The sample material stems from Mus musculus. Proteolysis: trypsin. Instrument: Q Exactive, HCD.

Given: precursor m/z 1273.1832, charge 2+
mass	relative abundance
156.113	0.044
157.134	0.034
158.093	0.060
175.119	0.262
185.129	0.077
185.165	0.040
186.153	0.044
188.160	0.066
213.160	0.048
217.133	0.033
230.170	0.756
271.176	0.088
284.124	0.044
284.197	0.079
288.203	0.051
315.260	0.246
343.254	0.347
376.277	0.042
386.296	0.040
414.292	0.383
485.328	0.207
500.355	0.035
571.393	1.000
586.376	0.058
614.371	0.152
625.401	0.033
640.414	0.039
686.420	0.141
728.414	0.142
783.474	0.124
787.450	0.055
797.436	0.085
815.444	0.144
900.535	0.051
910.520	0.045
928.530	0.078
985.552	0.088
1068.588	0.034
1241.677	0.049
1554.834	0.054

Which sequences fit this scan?
1) [TMT6plex]-IAAENSIGM[Oxidation]GPFVETPN[Deamidated]ALVIR (95%)

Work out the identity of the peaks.
y1 +R = 175.12; y2 +I = 288.20; y4 +LV = 500.36; y5 +A = 571.39; y6 +N[Deamidated] = 686.42; y7 +P = 783.47; b1 +[TMT6plex]-I = 343.25; b2 +A = 414.29; b3 +A = 485.33; b4 +E = 614.37; b5 +N = 728.41; b6 +S = 815.44; b7 +I = 928.53; b8 +G = 985.55; y1-NH3 = 158.09; y2-NH3 = 271.18; b6-H2O = 797.44; b7-H2O = 910.52; b9-CH4SO = 1068.59; a1 = 315.26; a2 = 386.30; a4 = 586.38; a6 = 787.45; a7 = 900.54; internal AL-CO = 157.13; internal AL = 185.13; internal LV-CO = 185.17; internal LV = 213.16; internal PN[Deamidated]A = 284.12; internal ALV = 284.20; cleaved tag = 230.17

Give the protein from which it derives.
Titin (Ttn, A2ASS6), residues 18479 to 18500.

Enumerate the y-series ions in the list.
y1, y2, y4, y5, y6 and y7.

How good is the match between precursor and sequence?
The computed m/z is 1273.1803; the error is therefore +2.3 ppm.